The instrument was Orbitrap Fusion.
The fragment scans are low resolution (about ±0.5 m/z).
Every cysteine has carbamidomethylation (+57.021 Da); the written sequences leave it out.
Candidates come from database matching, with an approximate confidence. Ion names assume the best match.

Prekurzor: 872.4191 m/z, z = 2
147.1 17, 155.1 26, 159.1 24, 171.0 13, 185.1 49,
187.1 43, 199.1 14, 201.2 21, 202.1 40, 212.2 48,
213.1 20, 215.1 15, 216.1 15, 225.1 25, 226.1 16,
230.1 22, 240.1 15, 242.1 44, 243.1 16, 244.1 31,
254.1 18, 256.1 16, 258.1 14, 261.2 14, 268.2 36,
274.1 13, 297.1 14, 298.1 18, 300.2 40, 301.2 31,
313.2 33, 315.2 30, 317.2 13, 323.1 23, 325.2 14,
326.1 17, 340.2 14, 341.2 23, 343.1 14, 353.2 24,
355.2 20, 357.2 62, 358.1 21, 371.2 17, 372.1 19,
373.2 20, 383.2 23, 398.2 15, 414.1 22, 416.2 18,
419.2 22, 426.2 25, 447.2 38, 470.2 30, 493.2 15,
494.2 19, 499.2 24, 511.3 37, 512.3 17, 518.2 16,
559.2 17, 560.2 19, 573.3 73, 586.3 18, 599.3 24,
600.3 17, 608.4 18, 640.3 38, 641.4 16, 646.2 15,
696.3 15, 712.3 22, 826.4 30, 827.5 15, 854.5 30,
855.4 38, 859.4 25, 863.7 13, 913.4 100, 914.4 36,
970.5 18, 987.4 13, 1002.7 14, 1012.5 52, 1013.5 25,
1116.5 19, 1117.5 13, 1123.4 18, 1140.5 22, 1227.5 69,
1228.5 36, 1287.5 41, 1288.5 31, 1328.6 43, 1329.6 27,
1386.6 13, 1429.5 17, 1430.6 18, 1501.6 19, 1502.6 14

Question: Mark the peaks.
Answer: 155.1 [y1+], 268.2 [y2+], 383.2 [y3+], 511.3 [y4+], 640.3 [y5+], 826.4 [y6+], 913.4 [y7+], 1012.5 [y8+], 1140.5 [y9+], 1227.5 [y10+], 1328.6 [y11+], 187.1 [b2+], 315.2 [b3+], 416.2 [b4+], 493.2 [y4-H2O+], 494.2 [y4-NH3+], 297.1 [b3-H2O+], 298.1 [b3-NH3+], 398.2 [b4-H2O+], 499.2 [b5-H2O+], 586.3 [b6-H2O+], 512.3 [y4+ M+1], 641.4 [y5+ M+1], 827.5 [y6+ M+1], 914.4 [y7+ M+1], 1013.5 [y8+ M+1], 1228.5 [y10+ M+1], 1329.6 [y11+ M+1]

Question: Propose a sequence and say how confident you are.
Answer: GEQTTSQVSWEQDLK[+8.0142]
Estimated confidence: 0.99

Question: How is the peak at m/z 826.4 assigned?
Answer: The ion observed at m/z 826.4 is y6+. It represents the last 6 residues (WEQDLK), charge 1+.